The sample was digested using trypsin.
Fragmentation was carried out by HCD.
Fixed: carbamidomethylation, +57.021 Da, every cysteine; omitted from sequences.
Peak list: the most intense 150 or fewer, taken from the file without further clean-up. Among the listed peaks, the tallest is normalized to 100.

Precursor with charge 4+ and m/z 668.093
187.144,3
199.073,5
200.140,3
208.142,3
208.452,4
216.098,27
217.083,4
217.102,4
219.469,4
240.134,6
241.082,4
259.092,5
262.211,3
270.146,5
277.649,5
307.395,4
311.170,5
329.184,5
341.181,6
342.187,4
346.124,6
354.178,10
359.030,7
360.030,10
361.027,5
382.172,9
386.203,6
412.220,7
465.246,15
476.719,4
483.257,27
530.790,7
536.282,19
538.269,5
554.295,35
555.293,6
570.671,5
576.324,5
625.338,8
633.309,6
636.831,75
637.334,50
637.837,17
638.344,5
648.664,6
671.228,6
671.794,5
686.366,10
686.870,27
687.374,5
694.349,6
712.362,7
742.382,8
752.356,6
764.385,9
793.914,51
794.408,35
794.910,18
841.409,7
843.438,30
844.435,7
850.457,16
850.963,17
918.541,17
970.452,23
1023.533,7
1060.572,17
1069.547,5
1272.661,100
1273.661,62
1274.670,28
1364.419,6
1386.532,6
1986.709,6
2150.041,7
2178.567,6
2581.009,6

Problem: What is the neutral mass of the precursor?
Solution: 2668.343 Da, calculated as (m/z − 1.00728) × 4.

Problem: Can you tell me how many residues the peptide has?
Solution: The peptide has 25 residues.

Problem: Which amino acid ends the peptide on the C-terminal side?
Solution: Lysine, i.e. K.

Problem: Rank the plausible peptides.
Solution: PAATAAAASEELSQVPDEELLRWSK (0.99)

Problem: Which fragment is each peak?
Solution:
199.073  int(SE-H2O)
216.098  int(SQ)
217.083  int(SE)
217.102  int(SQ) M+1
240.134  b3
241.082  int(EE-H2O)
259.092  int(EE)
311.170  int(LSQ-H2O)
329.184  int(LSQ)
341.181  b4
346.124  int(SEE)
412.220  b5
465.246  b6-H2O
483.257  b6
530.790  y8²⁺
536.282  b7-H2O
554.295  b7
555.293  b7 M+1
576.324  y4
625.338  b8
636.831  y10²⁺
637.334  y10²⁺ M+1
637.837  y10²⁺ M+2
638.344  y10²⁺ M+3
686.366  y11²⁺
694.349  b9-H2O
712.362  b9
793.914  y13²⁺
841.409  b10
850.457  y14²⁺
850.963  y14²⁺ M+1
970.452  b11
1060.572  y8
1272.661  y10
1273.661  y10 M+1
1274.670  y10 M+2

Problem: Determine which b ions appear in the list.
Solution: b3, b4, b5, b6, b7, b8, b9, b10 and b11.

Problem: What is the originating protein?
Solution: Coiled-coil domain-containing protein 85C (CCDC85C, A6NKD9), residues 4 to 28.